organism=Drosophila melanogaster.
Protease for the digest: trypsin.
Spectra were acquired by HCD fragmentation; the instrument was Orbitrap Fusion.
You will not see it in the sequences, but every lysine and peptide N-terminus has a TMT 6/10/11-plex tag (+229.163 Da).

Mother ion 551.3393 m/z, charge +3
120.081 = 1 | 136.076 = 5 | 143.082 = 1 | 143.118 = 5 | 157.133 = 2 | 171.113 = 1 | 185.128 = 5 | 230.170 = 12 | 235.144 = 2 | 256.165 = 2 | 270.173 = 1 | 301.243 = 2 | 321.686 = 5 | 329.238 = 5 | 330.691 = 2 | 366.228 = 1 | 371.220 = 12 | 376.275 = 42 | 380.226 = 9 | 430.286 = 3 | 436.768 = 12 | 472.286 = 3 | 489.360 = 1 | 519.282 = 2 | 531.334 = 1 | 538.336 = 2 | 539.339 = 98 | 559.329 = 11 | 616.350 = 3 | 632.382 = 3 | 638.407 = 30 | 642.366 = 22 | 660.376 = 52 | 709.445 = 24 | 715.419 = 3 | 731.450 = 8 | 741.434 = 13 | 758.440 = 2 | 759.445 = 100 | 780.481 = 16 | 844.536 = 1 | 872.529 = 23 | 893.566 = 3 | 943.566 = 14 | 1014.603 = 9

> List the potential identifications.
* VTETVLAAVYK	almost certain, 99%

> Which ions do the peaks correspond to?
b5+: 759.445
y2+: 539.339
b4+: 660.376
y1+: 376.275
y3+: 638.407
y4+: 709.445
b6+: 872.529
b4-H2O+: 642.366
y5+: 780.481
b7+: 943.566
b5-H2O+: 741.434
cleaved tag: 230.170
b3+: 559.329
b8+: 1014.603
a5+: 731.450
immonium Y: 136.076
b1+: 329.238
internal-AV-CO: 143.118
internal-LA: 185.128
a4+: 632.382
y6+: 893.566
b2+: 430.286
internal-LAA: 256.165
y8-H2O++: 538.336
a1+: 301.243
internal-LA-CO: 157.133
a3+: 531.334
internal-AV: 171.113
y2++: 270.173
a6+: 844.536
internal-AA: 143.082

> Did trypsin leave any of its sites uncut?
No site was missed.